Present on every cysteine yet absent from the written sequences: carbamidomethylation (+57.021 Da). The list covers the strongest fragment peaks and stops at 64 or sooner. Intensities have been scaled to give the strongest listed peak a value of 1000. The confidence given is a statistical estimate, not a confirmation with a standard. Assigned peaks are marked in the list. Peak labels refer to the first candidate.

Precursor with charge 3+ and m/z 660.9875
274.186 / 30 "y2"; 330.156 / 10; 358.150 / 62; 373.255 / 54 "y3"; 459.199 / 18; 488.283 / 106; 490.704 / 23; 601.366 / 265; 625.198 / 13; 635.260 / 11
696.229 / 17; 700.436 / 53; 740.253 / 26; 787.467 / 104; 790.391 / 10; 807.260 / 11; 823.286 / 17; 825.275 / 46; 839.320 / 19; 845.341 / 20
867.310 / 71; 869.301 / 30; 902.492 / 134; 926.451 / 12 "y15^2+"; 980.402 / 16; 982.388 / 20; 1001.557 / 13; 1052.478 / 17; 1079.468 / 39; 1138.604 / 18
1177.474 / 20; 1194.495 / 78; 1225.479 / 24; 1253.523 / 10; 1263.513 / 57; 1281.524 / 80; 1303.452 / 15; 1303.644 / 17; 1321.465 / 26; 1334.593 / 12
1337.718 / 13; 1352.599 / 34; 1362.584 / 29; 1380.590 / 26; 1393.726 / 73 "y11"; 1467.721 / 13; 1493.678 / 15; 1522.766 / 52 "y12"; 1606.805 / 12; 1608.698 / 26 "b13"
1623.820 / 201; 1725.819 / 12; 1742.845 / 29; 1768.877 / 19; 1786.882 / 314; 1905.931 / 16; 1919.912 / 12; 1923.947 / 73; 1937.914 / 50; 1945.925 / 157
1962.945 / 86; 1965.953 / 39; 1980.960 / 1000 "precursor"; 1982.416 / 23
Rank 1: (ac)-SVTEEDLCHHMKVVVR (90%)
Mods: acetylation on the N-terminus
Formula: C83H137N25O27S2
Calculated mass: 1979.9557 Da
Precursor error: -7.6 ppm
Cleavages seen: 5 of 15
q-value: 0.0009
Protein match: Kinesin-like protein KIF18A (KIF18A, Q8NI77)
Residues: 2-17
Organism: Homo sapiens
Order not shown by the fragments: V2-E4, D6-V13, V15-R16

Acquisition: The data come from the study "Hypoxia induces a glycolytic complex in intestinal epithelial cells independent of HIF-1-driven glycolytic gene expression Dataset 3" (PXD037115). Biological source: Homo sapiens. Recorded for this sample: strain: Caco-2; material: cells. Protease used: trypsin. Measurements were performed with Q Exactive as the instrument. Processing: isotope clusters collapsed and converted to charge 1; other peaks left as measured.